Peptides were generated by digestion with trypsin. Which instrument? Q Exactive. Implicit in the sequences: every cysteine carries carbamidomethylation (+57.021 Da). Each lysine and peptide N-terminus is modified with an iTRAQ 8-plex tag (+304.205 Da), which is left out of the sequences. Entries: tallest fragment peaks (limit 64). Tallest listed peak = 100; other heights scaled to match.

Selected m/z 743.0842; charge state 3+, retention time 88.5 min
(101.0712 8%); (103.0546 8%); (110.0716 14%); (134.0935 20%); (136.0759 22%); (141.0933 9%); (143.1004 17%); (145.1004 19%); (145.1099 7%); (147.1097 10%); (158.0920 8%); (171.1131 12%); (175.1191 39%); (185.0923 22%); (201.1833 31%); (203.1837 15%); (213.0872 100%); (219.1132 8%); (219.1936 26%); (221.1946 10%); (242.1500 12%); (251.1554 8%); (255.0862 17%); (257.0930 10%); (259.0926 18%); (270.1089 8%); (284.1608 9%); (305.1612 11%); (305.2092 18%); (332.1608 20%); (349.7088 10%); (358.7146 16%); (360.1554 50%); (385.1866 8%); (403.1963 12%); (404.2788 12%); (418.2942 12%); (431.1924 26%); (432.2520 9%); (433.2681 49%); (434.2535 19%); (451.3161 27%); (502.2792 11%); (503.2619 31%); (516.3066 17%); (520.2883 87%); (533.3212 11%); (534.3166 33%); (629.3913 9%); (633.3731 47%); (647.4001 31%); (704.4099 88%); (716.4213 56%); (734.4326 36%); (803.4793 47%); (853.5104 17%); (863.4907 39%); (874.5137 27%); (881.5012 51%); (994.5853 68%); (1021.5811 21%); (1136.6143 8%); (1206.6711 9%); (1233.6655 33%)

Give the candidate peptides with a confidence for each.
QTISFIPDFAVAIPTFR
Confidence: 99%

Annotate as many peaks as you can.
213.0872 int. PD, 704.4099 y(6), 520.2883 y(4), 994.5853 b(6), 716.4213 b(4)-H2O, 881.5012 b(5), 360.1554 int. PDF, 433.2681 b(1), 633.3731 y(5), 803.4793 y(7), 863.4907 b(5)-H2O, 175.1191 y(1), 734.4326 b(4), 534.3166 b(2), 1233.6655 y(11), 503.2619 y(4)-NH3, 647.4001 b(3), 874.5137 y(8), 431.1924 int. PDFA, 185.0923 int. PD-CO, 1021.5811 y(9), 516.3066 b(2)-H2O, 853.5104 a(5), 171.1131 int. AV, 242.1500 int. AVA, 305.1612 y(2)-NH3, 502.2792 y(4)-H2O, 629.3913 b(3)-H2O, 1206.6711 b(8), 158.0920 y(1)-NH3, 101.0712 Q immonium, 1136.6143 y(10), 219.1132 int. FA

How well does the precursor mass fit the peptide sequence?
From the calculated m/z, 743.0858, an error of -2.1 ppm follows.

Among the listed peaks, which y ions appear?
y1, y4, y5, y6, y7, y8, y9, y10 and y11.

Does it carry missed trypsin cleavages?
Zero.

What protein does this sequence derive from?
Collagen alpha-3(VI) chain (COL6A3, P12111), residues 1176 to 1192.